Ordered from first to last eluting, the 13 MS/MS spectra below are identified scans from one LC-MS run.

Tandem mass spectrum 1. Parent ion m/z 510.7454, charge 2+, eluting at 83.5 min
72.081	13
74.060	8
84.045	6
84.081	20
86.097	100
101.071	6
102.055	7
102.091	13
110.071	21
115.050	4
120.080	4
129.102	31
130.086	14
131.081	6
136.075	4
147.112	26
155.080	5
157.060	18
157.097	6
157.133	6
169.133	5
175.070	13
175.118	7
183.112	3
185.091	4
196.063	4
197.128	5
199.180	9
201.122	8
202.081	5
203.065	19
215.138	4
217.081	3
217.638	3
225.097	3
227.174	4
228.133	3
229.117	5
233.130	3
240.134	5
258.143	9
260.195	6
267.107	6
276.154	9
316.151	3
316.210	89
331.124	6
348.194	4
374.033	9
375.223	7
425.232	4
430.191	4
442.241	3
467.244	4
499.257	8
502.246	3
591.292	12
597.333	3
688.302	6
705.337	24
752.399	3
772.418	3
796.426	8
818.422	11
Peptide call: SDINSEVEK - 99%
Chemical formula: C41H69N11O19
Precursor mass error: -0.9 ppm
Explained intensity: 49%
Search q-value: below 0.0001
Precursor neutral mass: 1019.476 Da
Residues whose order the peaks leave open: S1-D2, S5-E6
Matched peaks:
ion	m/z
Imm-L/I	86.097
y1-H2O	129.102
y1	147.112
y6	705.337
Imm-K-NH3	84.081
b2	203.065
y1-NH3	130.086
a2	175.070
Imm-V	72.081
y5	591.292
y7	818.422
y2-H2O	258.143
y2	276.154
y3	375.223
Imm-E	102.055
int. NSE	331.124
Imm-E-H2O	84.045
b4	430.191
b3	316.151

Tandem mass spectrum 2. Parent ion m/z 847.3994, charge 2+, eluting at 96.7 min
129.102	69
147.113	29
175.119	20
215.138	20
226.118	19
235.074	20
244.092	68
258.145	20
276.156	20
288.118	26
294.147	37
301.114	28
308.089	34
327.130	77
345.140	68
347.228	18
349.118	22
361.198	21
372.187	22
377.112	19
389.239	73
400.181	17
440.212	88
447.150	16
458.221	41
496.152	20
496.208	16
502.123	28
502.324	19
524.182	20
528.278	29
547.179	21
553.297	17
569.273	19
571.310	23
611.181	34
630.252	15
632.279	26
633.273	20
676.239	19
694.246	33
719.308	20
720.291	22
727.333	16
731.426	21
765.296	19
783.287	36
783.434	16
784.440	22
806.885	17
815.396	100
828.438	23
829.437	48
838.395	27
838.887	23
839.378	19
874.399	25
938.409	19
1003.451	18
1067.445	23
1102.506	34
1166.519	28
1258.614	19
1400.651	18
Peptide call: KNEGVVEFASHSDM(ox)K - 99%
Chemical formula: C71H112N20O26S
Precursor mass error: +3.8 ppm
Explained intensity: 30%
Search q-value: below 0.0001
Precursor neutral mass: 1692.784 Da
Residues whose order the peaks leave open: K1-E3, G4-V5, F8-A9, S12-D13
Matched peaks:
ion	m/z
precursor-CH4SO^2	815.396
y1-H2O	129.102
y2	294.147
y1	147.113
b5	528.278
y10	1166.519
precursor-H2O^2	838.395
y9	1067.445
precursor-NH3^2	838.887
y6	720.291
b3	372.187
y5	633.273
b2-NH3	226.118
y8	938.409
y12-CH4SO	1258.614
y9-CH4SO	1003.451
b13	1400.651
y7-CH4SO	727.333
y4	496.208

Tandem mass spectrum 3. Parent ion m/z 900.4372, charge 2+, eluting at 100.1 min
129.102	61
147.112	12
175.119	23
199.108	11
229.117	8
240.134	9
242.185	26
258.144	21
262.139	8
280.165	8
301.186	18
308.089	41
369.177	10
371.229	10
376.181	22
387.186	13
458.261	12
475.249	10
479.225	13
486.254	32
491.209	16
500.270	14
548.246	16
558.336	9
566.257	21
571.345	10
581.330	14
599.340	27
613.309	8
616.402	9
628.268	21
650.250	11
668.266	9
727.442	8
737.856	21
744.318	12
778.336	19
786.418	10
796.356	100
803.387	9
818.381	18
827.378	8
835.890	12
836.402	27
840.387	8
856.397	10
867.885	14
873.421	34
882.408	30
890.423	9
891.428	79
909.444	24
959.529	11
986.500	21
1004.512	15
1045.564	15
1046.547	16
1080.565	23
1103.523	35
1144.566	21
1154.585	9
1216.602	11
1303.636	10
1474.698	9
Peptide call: EPVGNSIGHLPAHDNDK - 99%
Chemical formula: C76H118N24O27
Precursor mass error: +0.0 ppm
Explained intensity: 52%
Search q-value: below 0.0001
Precursor neutral mass: 1798.860 Da
Residues whose order the peaks leave open: E1-V3, G4-N5, G8-H9, P11-A12
Matched peaks:
ion	m/z
y7	796.356
b9	891.428
y1-H2O	129.102
y10	1103.523
b9-H2O	873.421
y8	909.444
y3	376.181
y14^2	737.856
b6-H2O	566.257
y5	628.268
int. SIG	258.144
b10-H2O	986.500
b16-H2O^2	818.381
y4	491.209
b10	1004.512
b5-H2O	479.225
y1	147.112
int. PAHDND	650.250
y11	1216.602
a2	199.108
y12	1303.636
int. SIG-H2O	240.134
b12-H2O	1154.585
y14	1474.698
y2	262.139
b16^2	827.378

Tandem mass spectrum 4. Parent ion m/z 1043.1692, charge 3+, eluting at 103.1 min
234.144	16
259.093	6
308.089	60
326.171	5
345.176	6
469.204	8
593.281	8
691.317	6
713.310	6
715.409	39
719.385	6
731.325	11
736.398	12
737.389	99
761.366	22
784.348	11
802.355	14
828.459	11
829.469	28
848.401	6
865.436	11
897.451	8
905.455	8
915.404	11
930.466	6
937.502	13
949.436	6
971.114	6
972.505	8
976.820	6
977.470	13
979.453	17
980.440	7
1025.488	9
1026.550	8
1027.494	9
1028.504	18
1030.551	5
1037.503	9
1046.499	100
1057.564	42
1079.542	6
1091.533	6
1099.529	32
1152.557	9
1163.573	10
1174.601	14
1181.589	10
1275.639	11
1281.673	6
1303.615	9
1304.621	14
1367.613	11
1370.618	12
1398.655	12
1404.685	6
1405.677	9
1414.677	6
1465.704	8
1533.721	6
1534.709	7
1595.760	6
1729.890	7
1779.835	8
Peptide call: AQTTEEAAKPEQNPVEETKPTSPATEESK - 99%
Chemical formula: C130H211N35O54
Precursor mass error: +0.5 ppm
Explained intensity: 43%
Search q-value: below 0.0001
Precursor neutral mass: 3126.486 Da
Residues whose order the peaks leave open: A1-A7, E11-N13, P14-V15, P23-A24, T25-E27, S28-K29
Matched peaks:
ion	m/z
y10	1046.499
y20^2	1099.529
y7	761.366
y10-H2O	1028.504
y2	234.144
b8	802.355
y11	1174.601
b18^2	977.470
b13	1398.655
y12	1275.639
y16^2	865.436
b7	731.325
b8-H2O	784.348
y21^2	1163.573
b10	1027.494
precursor-NH3^3	1037.503
y26-NH3^2	1405.677
int. PEQN	469.204
y5	593.281
b9	930.466
y14	1533.721
y9	949.436
b13-NH3^2	691.317
y13	1404.685
b7-H2O	713.310
y3-H2O	345.176
int. EE	259.093
y8	848.401
int. PVE	326.171

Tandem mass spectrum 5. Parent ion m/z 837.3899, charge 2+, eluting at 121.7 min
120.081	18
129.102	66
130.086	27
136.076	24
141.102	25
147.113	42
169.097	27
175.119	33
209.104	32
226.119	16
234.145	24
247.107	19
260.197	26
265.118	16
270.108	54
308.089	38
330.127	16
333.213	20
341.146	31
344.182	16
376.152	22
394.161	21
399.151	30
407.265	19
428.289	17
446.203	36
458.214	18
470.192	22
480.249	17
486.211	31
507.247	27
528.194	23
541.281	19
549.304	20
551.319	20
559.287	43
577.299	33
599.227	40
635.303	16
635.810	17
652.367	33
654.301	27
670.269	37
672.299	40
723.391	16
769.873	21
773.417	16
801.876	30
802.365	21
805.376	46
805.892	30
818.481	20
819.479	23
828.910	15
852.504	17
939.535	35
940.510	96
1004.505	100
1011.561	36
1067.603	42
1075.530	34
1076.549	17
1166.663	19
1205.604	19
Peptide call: APGDEEAPAENLM(ox)VSK - 99%
Chemical formula: C69H112N18O28S
Precursor mass error: +2.3 ppm
Explained intensity: 43%
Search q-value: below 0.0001
Precursor neutral mass: 1672.765 Da
Residues whose order the peaks leave open: P8-L12
Matched peaks:
ion	m/z
y9	1004.505
y9-CH4SO	940.510
y1-H2O	129.102
int. PGD	270.108
y1	147.113
int. PAENLM(ox)	672.299
b6	599.227
b7	670.269
b4	341.146
y15^2	801.876
int. PGDE	399.151
b2	169.097
y1-NH3	130.086
a2	141.102
y2	234.145
int. PGDEE	528.194
b5	470.192
y15-CH4SO^2	769.873
y3	333.213
y4	480.249
b3	226.119
int. EEA	330.127

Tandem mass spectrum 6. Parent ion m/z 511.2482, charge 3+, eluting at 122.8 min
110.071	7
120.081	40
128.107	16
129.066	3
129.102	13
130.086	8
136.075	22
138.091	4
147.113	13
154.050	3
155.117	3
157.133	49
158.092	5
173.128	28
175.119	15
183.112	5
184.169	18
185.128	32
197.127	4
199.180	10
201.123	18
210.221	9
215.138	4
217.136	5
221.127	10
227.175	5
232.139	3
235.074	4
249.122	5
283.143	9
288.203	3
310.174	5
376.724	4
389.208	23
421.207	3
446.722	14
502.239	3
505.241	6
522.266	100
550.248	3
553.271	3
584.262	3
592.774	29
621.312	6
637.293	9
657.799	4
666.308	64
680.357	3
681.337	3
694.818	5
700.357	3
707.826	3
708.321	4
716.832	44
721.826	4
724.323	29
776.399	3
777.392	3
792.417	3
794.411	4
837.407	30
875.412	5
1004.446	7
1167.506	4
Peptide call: VTFYEDRNFQGR - 99%
Chemical formula: C68H98N20O21
Precursor mass error: +0.8 ppm
Explained intensity: 46%
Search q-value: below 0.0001
Precursor neutral mass: 1530.723 Da
Residues whose order the peaks leave open: Y4-E5, N8-Q10
Matched peaks:
ion	m/z
y10^2	666.308
y11^2	716.832
Imm-F	120.081
y9^2	592.774
a2	173.128
y6^2	389.208
Imm-Y	136.075
b2	201.123
y1	175.119
y7^2	446.722
int. TF-CO	221.127
y8-NH3	1004.446
y5	621.312
precursor-H2O^3	505.241
b2-H2O	183.112
int. TF	249.122
y1-NH3	158.092
y7-NH3	875.412
y9-NH3	1167.506
y11-NH3^2	708.321
y10-NH3^2	657.799
y9-NH3^2	584.262
y11-H2O^2	707.826
y8-H2O^2	502.239
y2	232.139
Apparently also in the isolation window: ALLSDPSYR [z=2] - b2 185.128, y4 522.266, y5 637.293, y6 724.323, y7 837.407

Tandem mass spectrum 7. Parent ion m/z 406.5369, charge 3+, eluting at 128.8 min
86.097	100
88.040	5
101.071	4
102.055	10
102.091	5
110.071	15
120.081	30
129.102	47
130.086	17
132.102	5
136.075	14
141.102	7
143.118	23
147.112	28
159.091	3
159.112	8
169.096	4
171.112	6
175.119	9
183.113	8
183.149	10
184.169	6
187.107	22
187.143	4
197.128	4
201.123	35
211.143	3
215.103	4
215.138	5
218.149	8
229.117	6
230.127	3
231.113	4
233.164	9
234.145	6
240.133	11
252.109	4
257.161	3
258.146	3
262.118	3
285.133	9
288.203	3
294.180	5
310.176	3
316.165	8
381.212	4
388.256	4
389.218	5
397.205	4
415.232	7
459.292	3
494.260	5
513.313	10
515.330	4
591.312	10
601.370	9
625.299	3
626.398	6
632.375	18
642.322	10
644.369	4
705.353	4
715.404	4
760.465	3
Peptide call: DLFHNPPSYK - 99%
Chemical formula: C57H80N14O16
Precursor mass error: +1.0 ppm
Explained intensity: 52%
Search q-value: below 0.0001
Precursor neutral mass: 1216.589 Da
Residues whose order the peaks leave open: D1-L2, F3-H4
Matched peaks:
ion	m/z
Imm-L/I	86.097
y1-H2O	129.102
a2	201.123
Imm-F	120.081
y1	147.112
y1-NH3	130.086
Imm-H	110.071
Imm-Y	136.075
y5	591.312
int. FH	285.133
b2	229.117
y4	494.260
a1	88.040
int. HN	252.109
y3	397.205
y6	705.353
y2	310.176

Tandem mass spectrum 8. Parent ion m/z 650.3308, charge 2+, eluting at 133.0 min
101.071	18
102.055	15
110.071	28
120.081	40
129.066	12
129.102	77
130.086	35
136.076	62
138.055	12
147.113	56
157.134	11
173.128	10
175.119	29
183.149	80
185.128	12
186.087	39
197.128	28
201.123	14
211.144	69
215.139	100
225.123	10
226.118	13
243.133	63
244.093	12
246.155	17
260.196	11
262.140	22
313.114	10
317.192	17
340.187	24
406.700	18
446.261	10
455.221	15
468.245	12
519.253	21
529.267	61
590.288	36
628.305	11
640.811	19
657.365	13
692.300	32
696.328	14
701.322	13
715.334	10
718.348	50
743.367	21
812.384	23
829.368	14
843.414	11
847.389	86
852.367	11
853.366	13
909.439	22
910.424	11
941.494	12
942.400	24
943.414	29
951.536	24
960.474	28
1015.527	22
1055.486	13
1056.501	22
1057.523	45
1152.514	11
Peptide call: ELPLEQASDAAR - 99%
Chemical formula: C54H90N16O21
Precursor mass error: +0.3 ppm
Explained intensity: 37%
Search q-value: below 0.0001
Precursor neutral mass: 1298.647 Da
Residues whose order the peaks leave open: E1-L2, S8-D9
Matched peaks:
ion	m/z
a2	215.139
y8	847.389
b2	243.133
y10^2	529.267
y7	718.348
y10	1057.523
y6	590.288
y1	175.119
y9	960.474
b3	340.187
y5	519.253
Imm-Q	101.071
y3	317.192
y2	246.155
a1	102.055
y7-NH3	701.322
int. PLEQ	468.245
b2-H2O	225.123

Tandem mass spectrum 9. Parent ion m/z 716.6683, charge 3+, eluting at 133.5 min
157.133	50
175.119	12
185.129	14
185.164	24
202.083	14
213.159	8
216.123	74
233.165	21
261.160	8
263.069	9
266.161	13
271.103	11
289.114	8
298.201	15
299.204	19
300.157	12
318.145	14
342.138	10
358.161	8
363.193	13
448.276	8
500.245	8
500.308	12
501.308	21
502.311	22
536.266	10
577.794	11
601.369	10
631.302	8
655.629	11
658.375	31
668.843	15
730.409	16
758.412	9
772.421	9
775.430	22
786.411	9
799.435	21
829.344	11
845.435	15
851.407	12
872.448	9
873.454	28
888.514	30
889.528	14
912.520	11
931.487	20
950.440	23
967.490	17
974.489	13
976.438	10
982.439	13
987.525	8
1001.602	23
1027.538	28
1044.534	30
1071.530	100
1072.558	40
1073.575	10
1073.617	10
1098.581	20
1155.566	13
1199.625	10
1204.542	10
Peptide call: ALDM(ox)SYDHKPEDELELAR - 99%
Chemical formula: C91H142N24O34S
Precursor mass error: -0.5 ppm
Explained intensity: 28%
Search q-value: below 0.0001
Precursor neutral mass: 2146.983 Da
Residues whose order the peaks leave open: A1-L2, S5-D7, P10-E11, L14-A17
Matched peaks:
ion	m/z
y9	1071.530
a2	157.133
y16-CH4SO^2	950.440
y6	730.409
y7	845.435
y11^2	668.843
b2	185.129
y16^2	982.439
b3	300.157
y14^2	851.407
y1	175.119
y5	601.369
y10	1199.625
y9^2	536.266
int. DEL	358.161
Apparently also in the isolation window: ATYADLSVLHSEK [z=2] - y4 500.245, y7 799.435, y8 912.520, y9 1027.538, y10 1098.581

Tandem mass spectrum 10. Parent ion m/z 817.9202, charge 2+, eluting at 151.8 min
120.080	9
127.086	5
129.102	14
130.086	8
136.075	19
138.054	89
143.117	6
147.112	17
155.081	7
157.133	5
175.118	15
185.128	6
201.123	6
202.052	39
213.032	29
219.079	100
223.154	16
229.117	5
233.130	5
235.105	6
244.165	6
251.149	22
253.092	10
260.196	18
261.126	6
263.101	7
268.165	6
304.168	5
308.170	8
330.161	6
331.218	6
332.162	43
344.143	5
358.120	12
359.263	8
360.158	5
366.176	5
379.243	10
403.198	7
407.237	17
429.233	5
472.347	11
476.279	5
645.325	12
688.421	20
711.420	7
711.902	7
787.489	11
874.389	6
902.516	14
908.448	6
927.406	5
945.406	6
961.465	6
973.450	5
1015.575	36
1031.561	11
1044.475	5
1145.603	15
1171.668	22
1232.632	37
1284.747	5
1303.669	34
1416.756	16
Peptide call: AM(ox)IASNEDVSELVIK - 99%
Chemical formula: C69H119N17O26S
Precursor mass error: +1.6 ppm
Explained intensity: 47%
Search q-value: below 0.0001
Precursor neutral mass: 1633.826 Da
Residues whose order the peaks leave open: A1-M2, S10-E11
Matched peaks:
ion	m/z
b2	219.079
b3	332.162
y11	1232.632
y12	1303.669
y6	688.421
y2	260.196
y1	147.112
y13	1416.756
y10	1145.603
y8	902.516
y1-H2O	129.102
y7	787.489
y9	1031.561
y4	472.347
y3	359.263
y1-NH3	130.086
b4	403.198
b2-CH4SO	155.081
b3-CH4SO	268.165
int. M(ox)I	261.126
int. IA	185.128
int. VSEL	429.233
int. IA-CO	157.133
a3	304.168
int. EDV	344.143
int. M(ox)I-CO	233.130

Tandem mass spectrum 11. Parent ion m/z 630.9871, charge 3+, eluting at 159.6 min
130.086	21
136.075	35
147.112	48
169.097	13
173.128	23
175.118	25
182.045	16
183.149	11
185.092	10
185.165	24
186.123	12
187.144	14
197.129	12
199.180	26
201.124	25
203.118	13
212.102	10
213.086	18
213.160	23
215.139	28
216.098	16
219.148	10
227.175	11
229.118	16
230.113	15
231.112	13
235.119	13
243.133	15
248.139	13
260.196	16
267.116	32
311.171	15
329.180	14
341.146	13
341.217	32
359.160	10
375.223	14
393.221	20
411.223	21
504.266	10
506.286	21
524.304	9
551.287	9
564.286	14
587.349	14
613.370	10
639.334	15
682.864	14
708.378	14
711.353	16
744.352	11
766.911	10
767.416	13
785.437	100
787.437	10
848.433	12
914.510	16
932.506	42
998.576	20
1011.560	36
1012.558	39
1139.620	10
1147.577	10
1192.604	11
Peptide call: M(ox)FQETQVPHLLEAGFK - 90%
Chemical formula: C86H131N21O25S
Precursor mass error: +2.6 ppm
Explained intensity: 20%
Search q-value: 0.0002
Precursor neutral mass: 1889.939 Da
Residues whose order the peaks leave open: M1-V7, H9-L11, E12-F15
Matched peaks:
ion	m/z
y1	147.112
y9 iso1	1012.558
y9	1011.560
a2	267.116
y9^2	506.286
y1-NH3	130.086
y8	914.510
b2-CH4SO	231.112
y5	551.287

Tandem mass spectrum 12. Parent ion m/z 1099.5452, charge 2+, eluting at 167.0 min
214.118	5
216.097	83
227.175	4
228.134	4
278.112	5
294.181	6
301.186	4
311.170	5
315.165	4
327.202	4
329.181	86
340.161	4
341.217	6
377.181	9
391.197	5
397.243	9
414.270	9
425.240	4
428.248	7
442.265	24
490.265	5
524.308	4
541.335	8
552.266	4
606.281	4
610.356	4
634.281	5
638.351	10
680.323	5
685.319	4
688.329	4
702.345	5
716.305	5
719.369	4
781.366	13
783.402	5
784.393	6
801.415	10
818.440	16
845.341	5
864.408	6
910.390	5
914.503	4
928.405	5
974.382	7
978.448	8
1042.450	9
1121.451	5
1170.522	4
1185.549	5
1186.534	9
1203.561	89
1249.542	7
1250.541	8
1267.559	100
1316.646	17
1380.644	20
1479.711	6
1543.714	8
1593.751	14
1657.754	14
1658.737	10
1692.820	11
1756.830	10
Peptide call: TNLIVNYLPQNM(ox)TQEEFK - 99%
Chemical formula: C97H152N24O32S
Precursor mass error: +1.5 ppm
Explained intensity: 88%
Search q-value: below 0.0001
Precursor neutral mass: 2197.076 Da
Residues whose order the peaks leave open: T1-N2, P9-Q10, F17-K18
Matched peaks:
ion	m/z
y10	1267.559
y10-CH4SO	1203.561
b3	329.181
b2	216.097
b4	442.265
y11	1380.644
y11-CH4SO	1316.646
b7	818.440
y13	1657.754
y13-CH4SO	1593.751
y6	781.366
y14-CH4SO	1692.820
b6-NH3	638.351
y14	1756.830
b7-NH3	801.415
a4	414.270
y8	1042.450
int. VNY	377.181
y8-CH4SO	978.448
b5	541.335
y10-NH3	1250.541
y12	1543.714
y10-H2O	1249.542
y12-CH4SO	1479.711
int. NLI	341.217
y7-CH4SO	864.408
y2	294.181
y5	680.323
int. NYL	391.197
int. PQNM(ox)TQ	716.305
int. IVNY	490.265
y10^2	634.281
int. VN	214.118
int. NY	278.112
y7	928.405
b3-H2O	311.170
y7-H2O	910.390
y4	552.266
int. IVN	327.202
int. PQN	340.161
a3	301.186
b4-NH3	425.240
int. NL	228.134
b8-NH3	914.503
b5-NH3	524.308
int. LI	227.175

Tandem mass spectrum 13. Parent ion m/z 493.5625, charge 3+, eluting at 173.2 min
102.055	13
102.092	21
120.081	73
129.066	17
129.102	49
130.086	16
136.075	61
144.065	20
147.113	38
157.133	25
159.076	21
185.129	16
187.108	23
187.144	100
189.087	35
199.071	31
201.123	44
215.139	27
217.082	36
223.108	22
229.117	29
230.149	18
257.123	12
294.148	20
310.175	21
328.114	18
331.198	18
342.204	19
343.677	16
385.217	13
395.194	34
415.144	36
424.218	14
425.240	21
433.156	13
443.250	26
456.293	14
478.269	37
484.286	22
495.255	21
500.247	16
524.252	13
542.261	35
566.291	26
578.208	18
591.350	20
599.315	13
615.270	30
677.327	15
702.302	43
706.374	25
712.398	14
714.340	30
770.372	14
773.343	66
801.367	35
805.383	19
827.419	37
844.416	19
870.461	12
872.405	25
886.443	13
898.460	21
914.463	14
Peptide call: DTESYLDLFTM(ox)K - 99%
Chemical formula: C65H99N13O24S
Precursor mass error: +0.7 ppm
Explained intensity: 39%
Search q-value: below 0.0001
Precursor neutral mass: 1477.666 Da
Residues whose order the peaks leave open: D1-T2, E3-S4, Y5-L6, D7-L8
Matched peaks:
ion	m/z
Imm-F	120.081
Imm-Y	136.075
y1-H2O	129.102
y1	147.113
b2	217.082
b4-H2O	415.144
a2	189.087
y4	542.261
y3	395.194
b2-H2O	199.071
y6-CH4SO	706.374
y2	294.148
y5-CH4SO	591.350
int. LDL	342.204
y2-CH4SO	230.149
y3-CH4SO	331.198
b5-H2O	578.208
b3-H2O	328.114
y1-NH3	130.086
y6	770.372
b4	433.156
y4-H2O	524.252
Imm-E	102.055
Apparently also in the isolation window: TILDLVQQAANYK [z=3] - b2 215.139, y2 310.175, y3 424.218, b4 443.250, y4 495.255, y5 566.291

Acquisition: The sample was taken from Danio rerio. TCA precipitation, PreOmics iST tryptic digestion, C18 nanoLC (180 min gradient), Q Exactive Plus DDA top10 positive mode, label-free spectral counts. The sample: material: whole brain homogenate. The digesting enzyme was trypsin.